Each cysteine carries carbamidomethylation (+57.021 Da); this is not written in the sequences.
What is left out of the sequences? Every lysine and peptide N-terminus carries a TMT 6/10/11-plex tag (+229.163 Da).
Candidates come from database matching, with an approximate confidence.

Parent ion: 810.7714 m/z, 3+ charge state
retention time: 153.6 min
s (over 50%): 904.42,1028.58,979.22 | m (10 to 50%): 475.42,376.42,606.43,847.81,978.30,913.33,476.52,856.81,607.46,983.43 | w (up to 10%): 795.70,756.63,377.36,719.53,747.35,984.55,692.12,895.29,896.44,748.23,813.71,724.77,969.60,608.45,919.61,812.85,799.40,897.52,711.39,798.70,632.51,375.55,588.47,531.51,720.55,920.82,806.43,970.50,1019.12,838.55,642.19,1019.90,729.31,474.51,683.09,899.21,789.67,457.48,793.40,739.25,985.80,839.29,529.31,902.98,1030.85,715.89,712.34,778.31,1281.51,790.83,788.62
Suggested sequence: GPFTYTSPSNTELSLMVK (almost certain, 99%)
Modifications: only the fixed ones
Chemical formula: C104[13C]8H178N22[15N]2O33S
Calculated monoisotopic mass: 2429.2918 Da
Error: +0.2 ppm
Intensity explained: 63%
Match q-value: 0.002
From protein: Adhesion G protein-coupled receptor E5 (Adgre5, Q9Z0M6)
Protein positions: 346-363
Organism: Mus musculus
Precursor neutral mass: 2429.292 Da
Fragment ions: 376.42 (y1), 475.42 (y2), 606.43 (y3), 719.53 (y4), 806.43 (y5), 919.61 (y6), 724.77 (y11++), 531.51 (b3), 795.70 (b5), 983.43 (b7), 692.12 (b11++), 756.63 (b12++), 856.81 (b14++), 913.33 (b15++), 978.30 (b16++), 588.47 (y3-H2O), 847.81 (b14-H2O++), 904.42 (b15-H2O++), 969.60 (b16-H2O++), 1019.12 (b17-H2O++), 377.36 (y1 isotope), 476.52 (y2 isotope), 607.46 (y3 isotope), 720.55 (y4 isotope), 984.55 (b7 isotope)

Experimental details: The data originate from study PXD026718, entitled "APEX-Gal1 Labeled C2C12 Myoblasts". Source species: Mus musculus. Sample conditions: strain: C2C12; material: myoblast cells; treatment: APEX-galectin-1 proximity labeling; extract: streptavidin enrichment of biotinylated proteins. The proteins had been digested by trypsin. Instrument used: Orbitrap Fusion. Fragmentation used: CID. Low-resolution MS/MS; allow 0.5 m/z on fragment masses.